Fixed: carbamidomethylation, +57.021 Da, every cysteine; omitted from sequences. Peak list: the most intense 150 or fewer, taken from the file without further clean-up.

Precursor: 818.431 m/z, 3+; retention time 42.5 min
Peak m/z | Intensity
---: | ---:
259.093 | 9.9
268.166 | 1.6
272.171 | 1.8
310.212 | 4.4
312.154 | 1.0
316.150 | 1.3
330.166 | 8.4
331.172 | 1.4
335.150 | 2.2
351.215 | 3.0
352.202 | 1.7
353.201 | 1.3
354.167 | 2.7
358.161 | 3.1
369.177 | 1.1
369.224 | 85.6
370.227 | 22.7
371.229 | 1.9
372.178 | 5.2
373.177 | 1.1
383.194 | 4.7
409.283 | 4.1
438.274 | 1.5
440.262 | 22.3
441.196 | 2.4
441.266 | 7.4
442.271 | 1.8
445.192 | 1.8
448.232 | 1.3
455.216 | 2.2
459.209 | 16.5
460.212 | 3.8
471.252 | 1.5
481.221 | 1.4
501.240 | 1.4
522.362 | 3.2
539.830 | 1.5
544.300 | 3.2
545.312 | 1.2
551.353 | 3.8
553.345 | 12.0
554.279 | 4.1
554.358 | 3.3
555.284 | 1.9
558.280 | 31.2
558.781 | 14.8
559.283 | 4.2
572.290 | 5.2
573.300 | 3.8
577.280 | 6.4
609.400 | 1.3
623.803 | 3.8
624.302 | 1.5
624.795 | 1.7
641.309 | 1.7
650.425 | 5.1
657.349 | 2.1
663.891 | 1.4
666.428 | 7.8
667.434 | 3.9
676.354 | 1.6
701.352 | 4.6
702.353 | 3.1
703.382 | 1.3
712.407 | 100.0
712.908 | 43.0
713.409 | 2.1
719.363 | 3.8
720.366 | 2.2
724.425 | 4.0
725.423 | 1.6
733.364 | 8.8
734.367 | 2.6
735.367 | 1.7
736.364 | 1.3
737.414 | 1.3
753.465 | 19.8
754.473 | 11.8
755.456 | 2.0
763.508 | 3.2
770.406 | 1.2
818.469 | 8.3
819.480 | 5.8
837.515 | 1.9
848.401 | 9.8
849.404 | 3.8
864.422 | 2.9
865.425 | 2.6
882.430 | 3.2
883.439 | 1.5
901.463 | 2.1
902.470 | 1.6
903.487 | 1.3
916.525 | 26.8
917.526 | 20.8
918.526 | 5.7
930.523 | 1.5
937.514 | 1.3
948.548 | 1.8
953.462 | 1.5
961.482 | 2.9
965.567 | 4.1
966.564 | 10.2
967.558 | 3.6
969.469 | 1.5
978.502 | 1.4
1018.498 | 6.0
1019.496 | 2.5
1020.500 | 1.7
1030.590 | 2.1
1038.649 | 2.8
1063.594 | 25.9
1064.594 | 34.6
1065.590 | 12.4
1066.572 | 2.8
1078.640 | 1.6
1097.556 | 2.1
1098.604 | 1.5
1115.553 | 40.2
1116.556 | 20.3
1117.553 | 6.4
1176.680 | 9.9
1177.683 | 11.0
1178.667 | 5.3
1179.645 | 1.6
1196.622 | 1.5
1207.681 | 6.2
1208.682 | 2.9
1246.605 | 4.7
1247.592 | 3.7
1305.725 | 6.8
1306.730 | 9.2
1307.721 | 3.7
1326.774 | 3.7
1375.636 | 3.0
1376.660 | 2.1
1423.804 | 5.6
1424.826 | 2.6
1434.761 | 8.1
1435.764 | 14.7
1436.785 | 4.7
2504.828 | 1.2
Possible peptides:
#1 LQPVIVLSDLEMPGLDGVELCR: 99%
Mods: only the fixed ones | Theoretical neutral mass: 2452.2706 Da | Share of listed intensity explained: 27% | Protein match: Response regulator/adenylate cyclase (MXAN_7396, Q1CVS0) | Residues: 195-216 | Neutral mass: 2452.271 Da | Residues the ladder does not order: L1-V4, S8-D9, C21-R22
What each peak is:
268.17 → int. PGL
310.21 → int. PVI
316.15 → int. LSD
330.17 → y5-NH3++
335.15 → y2
358.16 → int. DLE
383.19 → int. PGLD
409.28 → int. PVIV
438.27 → b4
445.19 → int. SDLE
448.23 → y3
501.24 → y9-NH3++
522.36 → int. PVIVL
551.35 → b5
558.28 → y10++
558.78 → y10++ isotope
559.28 → y10++ 2nd isotope
577.28 → y4
609.40 → int. PVIVLS
623.80 → y11++
624.30 → y11++ isotope
650.43 → b6
676.35 → y5
733.36 → y6
734.37 → y6 isotope
735.37 → y6 2nd isotope
736.36 → y6 3rd isotope
763.51 → b7
848.40 → y7
849.40 → y7 isotope
948.55 → b9-NH3
961.48 → y8
965.57 → b9
1018.50 → y9
1019.50 → y9 isotope
1020.50 → y9 2nd isotope
1078.64 → b10
1097.56 → y10-H2O
1115.55 → y10
1116.56 → y10 isotope
1117.55 → y10 2nd isotope
1207.68 → b11
1208.68 → b11 isotope
1246.61 → y11
1375.64 → y12
1435.76 → b13
Likely interfering peptide: TVEELFYSLLAPPR (2+, m/z 817.94): y2 272.17, y3 369.22, y4 440.26, b4 459.21, y5 553.35, b5 572.29, y6 666.43, b6 719.36, y7 753.47, b7 882.43, y8 916.53, y9 1063.59, y10 1176.68, y11 1305.73, y12 1434.76

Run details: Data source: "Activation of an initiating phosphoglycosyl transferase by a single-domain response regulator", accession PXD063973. Sample origin: Myxococcus xanthus DK 1622. Recorded for this sample: strain: DK1622 background; material: cells. Proteins were subjected to digestion with trypsin. The instrument was Orbitrap Exploris 480, and the fragmentation method was HCD.